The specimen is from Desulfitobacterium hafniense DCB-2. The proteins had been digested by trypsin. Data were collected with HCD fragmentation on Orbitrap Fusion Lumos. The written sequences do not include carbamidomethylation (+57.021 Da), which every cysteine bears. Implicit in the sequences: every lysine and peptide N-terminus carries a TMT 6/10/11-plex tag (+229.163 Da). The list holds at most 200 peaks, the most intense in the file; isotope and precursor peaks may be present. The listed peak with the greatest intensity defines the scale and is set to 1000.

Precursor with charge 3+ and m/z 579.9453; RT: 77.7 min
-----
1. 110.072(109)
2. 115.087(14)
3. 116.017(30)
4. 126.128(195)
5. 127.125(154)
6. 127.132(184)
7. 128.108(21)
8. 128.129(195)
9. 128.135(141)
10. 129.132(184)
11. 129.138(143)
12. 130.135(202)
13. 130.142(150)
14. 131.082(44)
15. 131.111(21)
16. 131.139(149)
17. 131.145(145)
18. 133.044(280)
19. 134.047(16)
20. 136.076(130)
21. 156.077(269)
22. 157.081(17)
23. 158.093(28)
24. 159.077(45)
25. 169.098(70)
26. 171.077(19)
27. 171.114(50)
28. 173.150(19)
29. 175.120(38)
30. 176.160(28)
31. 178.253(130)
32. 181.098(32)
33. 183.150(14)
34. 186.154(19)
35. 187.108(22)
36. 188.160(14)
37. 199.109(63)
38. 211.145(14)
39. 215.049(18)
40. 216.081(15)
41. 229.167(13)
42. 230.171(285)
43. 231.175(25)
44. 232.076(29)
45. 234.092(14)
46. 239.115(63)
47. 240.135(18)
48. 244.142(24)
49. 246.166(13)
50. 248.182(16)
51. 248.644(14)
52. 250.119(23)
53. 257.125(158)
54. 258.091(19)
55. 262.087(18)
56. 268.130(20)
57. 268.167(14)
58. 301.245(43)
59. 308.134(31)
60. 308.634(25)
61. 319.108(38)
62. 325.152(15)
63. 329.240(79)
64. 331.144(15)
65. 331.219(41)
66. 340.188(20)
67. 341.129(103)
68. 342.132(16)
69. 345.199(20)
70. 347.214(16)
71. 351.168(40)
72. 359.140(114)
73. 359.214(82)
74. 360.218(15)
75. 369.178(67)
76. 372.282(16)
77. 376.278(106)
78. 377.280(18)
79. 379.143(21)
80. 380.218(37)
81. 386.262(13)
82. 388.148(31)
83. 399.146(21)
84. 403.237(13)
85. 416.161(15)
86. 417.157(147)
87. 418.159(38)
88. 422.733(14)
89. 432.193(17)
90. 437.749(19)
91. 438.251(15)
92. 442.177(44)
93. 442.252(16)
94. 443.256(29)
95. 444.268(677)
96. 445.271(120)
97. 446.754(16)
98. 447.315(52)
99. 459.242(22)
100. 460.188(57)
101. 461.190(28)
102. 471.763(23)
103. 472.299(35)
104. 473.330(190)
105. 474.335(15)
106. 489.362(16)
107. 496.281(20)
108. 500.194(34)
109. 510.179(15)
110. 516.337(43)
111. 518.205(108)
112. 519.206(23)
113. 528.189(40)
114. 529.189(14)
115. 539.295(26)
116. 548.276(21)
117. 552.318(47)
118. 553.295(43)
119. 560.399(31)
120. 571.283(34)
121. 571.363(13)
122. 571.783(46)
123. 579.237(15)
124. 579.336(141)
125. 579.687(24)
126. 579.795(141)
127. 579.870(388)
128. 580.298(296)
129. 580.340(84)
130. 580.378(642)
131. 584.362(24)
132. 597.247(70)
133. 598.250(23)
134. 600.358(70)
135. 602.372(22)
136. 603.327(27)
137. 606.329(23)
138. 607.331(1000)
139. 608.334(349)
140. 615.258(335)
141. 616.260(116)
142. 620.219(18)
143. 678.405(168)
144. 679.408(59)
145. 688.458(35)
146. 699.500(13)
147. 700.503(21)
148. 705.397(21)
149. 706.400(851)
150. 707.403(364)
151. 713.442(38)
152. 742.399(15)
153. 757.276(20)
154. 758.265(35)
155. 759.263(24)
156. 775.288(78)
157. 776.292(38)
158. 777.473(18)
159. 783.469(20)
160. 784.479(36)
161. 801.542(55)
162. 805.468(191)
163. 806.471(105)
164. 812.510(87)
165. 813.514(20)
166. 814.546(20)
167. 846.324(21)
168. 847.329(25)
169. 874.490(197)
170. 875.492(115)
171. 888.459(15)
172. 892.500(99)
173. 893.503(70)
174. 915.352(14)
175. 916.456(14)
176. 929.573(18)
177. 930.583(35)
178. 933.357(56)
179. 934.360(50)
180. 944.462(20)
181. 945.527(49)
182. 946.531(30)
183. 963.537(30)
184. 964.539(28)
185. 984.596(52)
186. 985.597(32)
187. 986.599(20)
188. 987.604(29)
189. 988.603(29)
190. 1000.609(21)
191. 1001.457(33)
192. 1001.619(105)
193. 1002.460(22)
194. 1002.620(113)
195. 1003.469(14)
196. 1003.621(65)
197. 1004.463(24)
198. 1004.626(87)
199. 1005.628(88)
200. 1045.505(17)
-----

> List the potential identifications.
VDYVVSACPTCTH - 99%

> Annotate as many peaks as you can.
b(3) (607.331); b(4) (706.400); b(2) (444.268); b(4) isotope (707.403); b(3) isotope (608.334); y(5) (615.258); cleaved tag (230.171); C(cam) immonium (133.044); y(1) (156.077); reporter ion (130.135); b(6)-18 (874.490); reporter ion (128.129); reporter ion (126.128); b(5) (805.468); reporter ion (127.132); reporter ion (129.132); a(4) (678.405); y(2) (257.125); reporter ion (127.125); reporter ion (130.142); reporter ion (131.139); y(3) (417.157); reporter ion (131.145); reporter ion (129.138); reporter ion (128.135); Y immonium (136.076); b(2) isotope (445.271); y(5) isotope (616.260); b(6)-18 isotope (875.492); int(CPT) (359.140); H immonium (110.072); y(4) (518.205); b(5) isotope (806.471); int(CPT-18) (341.129); b(6) (892.500); b(1) (329.240); y(6) (775.288); b(6) isotope (893.503); y(5)-18 (597.247); int(VS-18) (169.098); y(2)-18 (239.115); int(PT) (199.109); a(4) isotope (679.408); int(PTCT) (460.188); y(8) (933.357); int(PT-28) (171.114); y(8) isotope (934.360); b(7)-18 (945.527); int(SA) (159.077); int(SA-28) (131.082); a(1) (301.245); y(6) isotope (776.292); int(SAC) (319.108); y(3) isotope (418.159); y(4)-18 (500.194); int(PT-18) (181.098); y(5)^2 (308.134); y(6)^2 (388.148); b(7)-18 isotope (946.531); b(7) (963.537); int(AC) (232.076); b(7) isotope (964.539); int(PTCT) isotope (461.190); cleaved tag isotope (231.175); y(5)^2 isotope (308.634); y(5)-18 isotope (598.250); y(4) isotope (519.206); int(VS) (187.108); y(3)-18 (399.146); y(6)-18^2 (379.143); y(7) (846.324); y(6)-18 (757.276); int(CP) (258.091); a(5) (777.473); int(TC) (262.087); y(1) isotope (157.081); y(11)^3 (432.193); C(cam) immonium isotope (134.047); int(CPT-18) isotope (342.132); int(SACP) (416.161); int(TC-28) (234.092); y(8)-18 (915.352)